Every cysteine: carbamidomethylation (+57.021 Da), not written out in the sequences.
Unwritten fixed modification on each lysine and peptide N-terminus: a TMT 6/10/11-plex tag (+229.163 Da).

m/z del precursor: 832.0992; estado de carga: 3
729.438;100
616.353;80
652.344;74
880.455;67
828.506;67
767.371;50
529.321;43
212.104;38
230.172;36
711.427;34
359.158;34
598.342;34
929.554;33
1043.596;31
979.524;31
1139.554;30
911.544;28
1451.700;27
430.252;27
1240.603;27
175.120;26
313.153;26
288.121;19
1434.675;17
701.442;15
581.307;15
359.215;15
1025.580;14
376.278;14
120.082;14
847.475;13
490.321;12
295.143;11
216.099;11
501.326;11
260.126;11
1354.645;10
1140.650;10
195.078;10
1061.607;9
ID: EAVSLVTNPNTCVIDASTAFR
Confidence: 0.99
Other possibilities: none found
Theoretical neutral mass: 2493.2736 Da
Precursor mass error: +0.9 ppm
Matched intensity: 91%
Backbone bonds with an ion: 17 of 20
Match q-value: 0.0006
Source protein: N-acetyl-gamma-glutamyl-phosphate reductase (argC1, Q0KF49)
Precursor neutral mass: 2493.276 Da
Annotated peaks: b(5) 729.438; b(4) 616.353; y(6) 652.344; y(8) 880.455; b(6) 828.506; y(7) 767.371; b(3) 529.321; int NP 212.104; cleaved tag 230.172; b(5)-H2O 711.427; b(4)-H2O 598.342; b(7) 929.554; b(8) 1043.596; y(9) 979.524; y(10) 1139.554; b(7)-H2O 911.544; y(13) 1451.700; b(2) 430.252; y(11) 1240.603; y(1) 175.120; int TNP 313.153; y(13)-NH3 1434.675; a(5) 701.442; y(5) 581.307; b(1) 359.215; b(8)-H2O 1025.580; immonium F 120.082; int TNP-H2O 295.143; int TN 216.099; a(3) 501.326; int AST 260.126; y(12) 1354.645; b(9) 1140.650

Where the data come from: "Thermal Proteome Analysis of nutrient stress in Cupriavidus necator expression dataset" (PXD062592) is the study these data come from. The specimen is from Cupriavidus necator H16. Conditions of this sample: strain: H16; material: cells. Protein cleavage by trypsin. Instrument | Q Exactive. Charge deconvolution was applied to those fragments whose charge was readable.